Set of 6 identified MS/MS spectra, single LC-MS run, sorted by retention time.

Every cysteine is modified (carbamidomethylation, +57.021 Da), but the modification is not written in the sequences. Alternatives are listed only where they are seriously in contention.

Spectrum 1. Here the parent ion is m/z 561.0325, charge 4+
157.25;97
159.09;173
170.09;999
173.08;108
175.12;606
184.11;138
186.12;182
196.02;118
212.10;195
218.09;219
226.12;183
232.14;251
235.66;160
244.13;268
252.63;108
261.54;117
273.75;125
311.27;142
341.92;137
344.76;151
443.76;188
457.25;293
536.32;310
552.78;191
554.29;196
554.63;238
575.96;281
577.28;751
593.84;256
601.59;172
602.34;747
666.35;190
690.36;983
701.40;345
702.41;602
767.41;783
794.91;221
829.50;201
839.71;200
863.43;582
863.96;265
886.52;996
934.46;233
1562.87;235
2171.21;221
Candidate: NMAAQHGMVDDGKGKVQIWR (fairly high)
Precursor mass error: +2.9 ppm
Matched intensity: 38%
Bonds covered: 9 of 19
Identified fragments:
  159.09 imm. W
  175.12 y1
  218.09 a2
  443.76 y7 2+
  457.25 y3-NH3
  536.32 y9 2+
  575.96 y15 3+
  593.84 y10 2+
  602.34 y4
  701.40 y5
  794.91 y14 2+
  829.50 y6
  863.43 y15 2+
  886.52 y7

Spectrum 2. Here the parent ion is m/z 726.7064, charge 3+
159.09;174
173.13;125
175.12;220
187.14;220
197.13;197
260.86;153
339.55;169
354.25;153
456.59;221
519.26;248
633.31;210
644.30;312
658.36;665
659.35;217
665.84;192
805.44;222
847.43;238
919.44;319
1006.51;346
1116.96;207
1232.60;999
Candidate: ITVNPGHQVPESNFGNNVVR (fairly high)
Precursor mass error: -0.2 ppm
Matched intensity: 58%
Bonds covered: 6 of 19
Species: Salmo salar
Identified fragments:
  175.12 y1
  187.14 a2
  197.13 b2-H2O
  519.26 int PGHQV
  658.36 y6
  805.44 y7
  847.43 b8
  1006.51 y9
  1232.60 y11

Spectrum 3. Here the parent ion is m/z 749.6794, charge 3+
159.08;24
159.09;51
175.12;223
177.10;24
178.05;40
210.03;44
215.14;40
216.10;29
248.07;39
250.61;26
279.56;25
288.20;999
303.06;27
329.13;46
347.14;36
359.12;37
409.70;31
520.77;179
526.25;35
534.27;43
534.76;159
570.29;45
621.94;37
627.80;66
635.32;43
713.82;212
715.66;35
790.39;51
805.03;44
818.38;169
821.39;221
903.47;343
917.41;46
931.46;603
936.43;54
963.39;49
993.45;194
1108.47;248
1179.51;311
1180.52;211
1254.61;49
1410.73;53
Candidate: CSVIRDSLHADGDWTMDIR (high)
Precursor mass error: -2.0 ppm
Matched intensity: 81%
Bonds covered: 13 of 18
Species: Salmo salar
Identified fragments:
  159.09 imm. W
  175.12 y1
  248.07 b2
  288.20 y2
  329.13 b3-H2O
  347.14 b3
  409.70 b7 2+
  526.25 b9-NH3 2+
  534.27 y4
  534.76 b9 2+
  570.29 b10 2+
  627.80 b11 2+
  635.32 y5
  713.82 b13 2+
  790.39 a7
  818.38 b7
  821.39 y6
  903.47 a8
  931.46 b8
  936.43 y7
  993.45 y8
  1108.47 y9
  1179.51 y10

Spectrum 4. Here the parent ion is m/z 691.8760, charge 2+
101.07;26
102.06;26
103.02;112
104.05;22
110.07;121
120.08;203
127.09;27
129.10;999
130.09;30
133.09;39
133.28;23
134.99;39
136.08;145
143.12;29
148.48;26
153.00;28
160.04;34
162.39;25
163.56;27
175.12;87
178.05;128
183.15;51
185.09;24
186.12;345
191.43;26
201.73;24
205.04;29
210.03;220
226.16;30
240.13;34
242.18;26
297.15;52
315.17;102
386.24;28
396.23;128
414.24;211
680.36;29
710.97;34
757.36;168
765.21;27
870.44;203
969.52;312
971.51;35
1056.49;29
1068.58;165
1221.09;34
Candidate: [Acetyl]-SGKVVLTYFNGR (fairly high)
Precursor mass error: +1.5 ppm
Matched intensity: 40%
Bonds covered: 5 of 11
Species: Salmo salar
Identified fragments:
  102.06 a1
  120.08 imm. F
  136.08 imm. Y
  175.12 y1
  297.15 b3-H2O
  315.17 b3
  386.24 a4
  396.23 b4-H2O
  414.24 b4
  757.36 y6
  870.44 y7
  969.52 y8
  1068.58 y9

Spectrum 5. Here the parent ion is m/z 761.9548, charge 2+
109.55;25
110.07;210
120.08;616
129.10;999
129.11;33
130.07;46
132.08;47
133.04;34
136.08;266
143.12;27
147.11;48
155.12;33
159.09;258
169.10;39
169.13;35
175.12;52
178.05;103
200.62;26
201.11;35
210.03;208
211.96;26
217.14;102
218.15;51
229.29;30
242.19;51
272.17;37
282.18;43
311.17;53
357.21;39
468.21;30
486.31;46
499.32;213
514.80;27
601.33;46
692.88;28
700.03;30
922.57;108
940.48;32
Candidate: MLKLDPVNIPALKA (fairly high)
Precursor mass error: -0.1 ppm
Matched intensity: 14%
Bonds covered: 4 of 13
Species: Salmo salar
Identified fragments:
  217.14 a2
  218.15 y2
  486.31 b4
  499.32 y5
  601.33 b5
  922.57 y9

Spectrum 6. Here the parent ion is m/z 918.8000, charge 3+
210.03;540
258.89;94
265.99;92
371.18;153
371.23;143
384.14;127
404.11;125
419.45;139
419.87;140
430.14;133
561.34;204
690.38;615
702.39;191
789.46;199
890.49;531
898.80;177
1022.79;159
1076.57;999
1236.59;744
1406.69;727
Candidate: KLEPFSPLCIYGICGETVETALTR (fairly high)
Precursor mass error: +0.5 ppm
Matched intensity: 69%
Bonds covered: 8 of 23
Species: Salmo salar
Identified fragments:
  371.18 int PLC
  371.23 b3
  561.34 y5
  690.38 y6
  702.39 b6
  890.49 y8
  1076.57 y10
  1236.59 y11
  1406.69 y13

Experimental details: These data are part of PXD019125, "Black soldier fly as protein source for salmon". Source species: Salmo salar. The study tested how diets with graded levels of black soldier fly larvae meal or paste, replacing part of the protein of a fishmeal and plant protein control diet, affect gut health, immune response and the skin mucus proteome of pre-smolt Atlantic salmon. Seven diets (two controls, three larvae meal levels, two larvae paste levels) were fed to triplicate tanks for seven weeks, and skin mucus from three fish per diet was analysed by label-free proteomics. The sample: material: skin mucus; time: 7 weeks of feeding. Proteins were digested with trypsin. Peptides were fragmented with HCD and the spectra were recorded on Q Exactive.